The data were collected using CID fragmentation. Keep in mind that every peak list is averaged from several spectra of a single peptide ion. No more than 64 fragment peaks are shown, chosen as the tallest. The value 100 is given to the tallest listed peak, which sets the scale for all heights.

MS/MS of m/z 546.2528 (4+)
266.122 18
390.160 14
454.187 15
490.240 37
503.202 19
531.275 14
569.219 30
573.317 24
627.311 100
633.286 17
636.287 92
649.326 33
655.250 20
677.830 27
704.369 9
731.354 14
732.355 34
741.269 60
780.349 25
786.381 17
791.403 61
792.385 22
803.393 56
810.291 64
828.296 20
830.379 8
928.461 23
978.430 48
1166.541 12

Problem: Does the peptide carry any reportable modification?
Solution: No modification to report.

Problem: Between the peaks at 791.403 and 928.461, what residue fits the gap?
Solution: A difference of 137.058 is observed; it matches histidine (H), residue mass 137.059.

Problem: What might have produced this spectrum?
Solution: AGHTSDDGSTPEVHSTIVDEK - 99%

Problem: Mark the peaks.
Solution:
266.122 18 b(3)
390.160 14 n/a
454.187 15 b(5)
490.240 37 y(4)
503.202 19 n/a
531.275 14 n/a
569.219 30 b(6)
573.317 24 n/a
627.311 100 y(11)²⁺
633.286 17 n/a
636.287 92 b(19)³⁺
649.326 33 n/a
655.250 20 n/a
677.830 27 y(12)²⁺
704.369 9 y(6)
731.354 14 n/a
732.355 34 n/a
741.269 60 b(8)
780.349 25 n/a
786.381 17 n/a
791.403 61 y(7)
792.385 22 n/a
803.393 56 n/a
810.291 64 b(9)-H2O
828.296 20 b(9)
830.379 8 n/a
928.461 23 y(8)
978.430 48 n/a
1166.541 12 n/a

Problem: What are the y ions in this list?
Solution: y4, y6, y7, y8, y11 and y12.

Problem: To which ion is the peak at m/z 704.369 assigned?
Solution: At m/z 704.369: y(6), corresponding to the last 6 residues (TIVDEK), charge 1+.

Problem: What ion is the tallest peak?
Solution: The m/z 627.311 peak is y(11)²⁺, meaning the last 11 residues (PEVHSTIVDEK), charge 2+.

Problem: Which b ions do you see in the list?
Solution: b3, b5, b6, b8, b9 and b19.